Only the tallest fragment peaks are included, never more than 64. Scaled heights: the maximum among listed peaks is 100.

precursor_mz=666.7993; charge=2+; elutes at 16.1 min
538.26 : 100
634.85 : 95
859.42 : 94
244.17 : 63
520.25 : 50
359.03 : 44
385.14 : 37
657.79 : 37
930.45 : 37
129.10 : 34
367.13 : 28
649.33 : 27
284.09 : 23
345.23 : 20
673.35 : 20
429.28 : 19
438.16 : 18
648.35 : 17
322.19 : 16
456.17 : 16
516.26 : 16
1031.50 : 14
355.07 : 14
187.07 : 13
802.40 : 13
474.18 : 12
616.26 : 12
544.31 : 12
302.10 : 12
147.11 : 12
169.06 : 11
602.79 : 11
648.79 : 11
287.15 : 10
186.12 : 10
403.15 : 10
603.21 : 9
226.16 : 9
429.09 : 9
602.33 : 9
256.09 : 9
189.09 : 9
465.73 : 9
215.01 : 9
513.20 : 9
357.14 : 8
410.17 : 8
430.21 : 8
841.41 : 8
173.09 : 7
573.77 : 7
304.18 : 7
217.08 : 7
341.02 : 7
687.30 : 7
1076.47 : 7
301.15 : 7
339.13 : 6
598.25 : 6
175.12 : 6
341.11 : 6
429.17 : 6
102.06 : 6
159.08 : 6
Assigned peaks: 147.11: y1 +K, 244.17: y2 +P, 429.28: y4 +GK, 544.31: y5 +D, 673.35: y6 +E, 802.40: y7 +E, 859.42: y8 +G, 930.45: y9 +A, 465.73: y9²⁺, 1031.50: y10 +T, 516.26: y10²⁺, 573.77: y11²⁺ +D, 187.07: b2 +EG, 302.10: b3 +D, 403.15: b4 +T, 474.18: b5 +A, 129.10: y1-H2O, 226.16: y2-H2O, 841.41: y8-H2O, 169.06: b2-H2O, 284.09: b3-H2O, 385.14: b4-H2O, 456.17: b5-H2O, 513.20: b6-H2O, 102.06: a1, 159.08: a2, 657.79: parent-H2O²⁺, 173.09: internal-TA, 186.12: internal-GK, 189.09: internal-DT-CO, 217.08: internal-DT, 301.15: internal-DGK
Putative IDs:
1) EGDTAGEEDGKPK [0.99]
Modifications: none
Calculated mass: 1331.5841 Da
Error: -0.0 ppm
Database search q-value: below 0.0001
Taxon: Ectocarpus siliculosus
Residues the ladder does not order: E1-G2, G10-K11

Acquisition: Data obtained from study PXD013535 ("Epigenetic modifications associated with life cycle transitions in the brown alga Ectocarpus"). The sample material stems from Ectocarpus siliculosus. Recorded for this sample: strain: Ec32; material: histones from isolated nuclei; extract: acid-extracted histones, SDS-PAGE gel band, protease digest. Digestion protease: trypsin. The spectra come from Q Exactive HF-X, and fragmentation was by HCD.